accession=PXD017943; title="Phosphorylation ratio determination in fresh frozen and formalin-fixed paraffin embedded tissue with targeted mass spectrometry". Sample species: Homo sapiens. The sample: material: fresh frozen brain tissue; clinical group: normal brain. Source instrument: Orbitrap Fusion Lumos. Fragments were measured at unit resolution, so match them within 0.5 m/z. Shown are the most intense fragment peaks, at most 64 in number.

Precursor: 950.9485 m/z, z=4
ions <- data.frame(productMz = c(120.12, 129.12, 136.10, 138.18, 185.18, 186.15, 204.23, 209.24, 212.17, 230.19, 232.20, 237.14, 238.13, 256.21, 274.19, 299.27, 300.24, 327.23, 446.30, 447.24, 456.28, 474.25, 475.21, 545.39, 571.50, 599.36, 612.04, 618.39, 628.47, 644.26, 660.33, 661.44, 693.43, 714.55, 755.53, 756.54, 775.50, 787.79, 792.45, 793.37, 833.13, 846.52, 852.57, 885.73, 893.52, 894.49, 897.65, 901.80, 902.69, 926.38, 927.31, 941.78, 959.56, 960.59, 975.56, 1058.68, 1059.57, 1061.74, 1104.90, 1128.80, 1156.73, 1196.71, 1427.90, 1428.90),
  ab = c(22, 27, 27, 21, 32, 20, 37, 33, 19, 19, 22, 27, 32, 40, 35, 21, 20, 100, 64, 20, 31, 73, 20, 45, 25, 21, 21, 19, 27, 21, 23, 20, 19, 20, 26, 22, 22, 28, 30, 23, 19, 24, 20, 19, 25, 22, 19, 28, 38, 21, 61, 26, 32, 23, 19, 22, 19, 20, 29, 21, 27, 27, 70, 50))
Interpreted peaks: no assignments
Ranked matches: no confident match
Measured neutral mass: 3799.765 Da